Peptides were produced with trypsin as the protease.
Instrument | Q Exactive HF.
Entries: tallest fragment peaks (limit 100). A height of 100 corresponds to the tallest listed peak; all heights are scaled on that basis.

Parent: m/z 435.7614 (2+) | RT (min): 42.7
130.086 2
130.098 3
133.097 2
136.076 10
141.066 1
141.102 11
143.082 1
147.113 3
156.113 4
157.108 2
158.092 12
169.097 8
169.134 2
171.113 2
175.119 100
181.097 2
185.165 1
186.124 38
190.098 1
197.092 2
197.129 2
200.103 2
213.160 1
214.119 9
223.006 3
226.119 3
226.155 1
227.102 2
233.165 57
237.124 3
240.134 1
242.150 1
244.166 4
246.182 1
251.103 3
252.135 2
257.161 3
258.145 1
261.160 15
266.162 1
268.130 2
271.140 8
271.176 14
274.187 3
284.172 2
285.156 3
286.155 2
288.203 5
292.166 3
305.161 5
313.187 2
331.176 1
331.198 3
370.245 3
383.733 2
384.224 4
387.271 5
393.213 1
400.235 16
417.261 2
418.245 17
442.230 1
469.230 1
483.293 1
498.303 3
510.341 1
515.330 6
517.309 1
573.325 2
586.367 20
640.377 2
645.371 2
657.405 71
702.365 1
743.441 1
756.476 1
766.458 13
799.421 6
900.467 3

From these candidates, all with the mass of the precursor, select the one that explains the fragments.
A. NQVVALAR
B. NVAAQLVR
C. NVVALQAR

B
A count of matched b and y ions gives 2 for A, 9 for B and 6 for C.

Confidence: 0.99
Interpreted peaks: 175.119 = y1, 274.187 = y2, 387.271 = y3, 515.330 = y4, 586.367 = y5, 657.405 = y6, 756.476 = y7, 214.119 = b2, 285.156 = b3, 157.108 = y1-H2O, 158.092 = y1-NH3, 370.245 = y3-NH3, 498.303 = y4-NH3, 640.377 = y6-NH3, 197.092 = b2-NH3, 268.130 = b3-NH3, 186.124 = a2, 257.161 = a3, 143.082 = int. AA, 171.113 = int. VA, 185.165 = int. LV-CO, 200.103 = int. AQ, 213.160 = int. LV, 242.150 = int. QL, 271.140 = int. AAQ, 313.187 = int. AQL, 384.224 = int. AAQL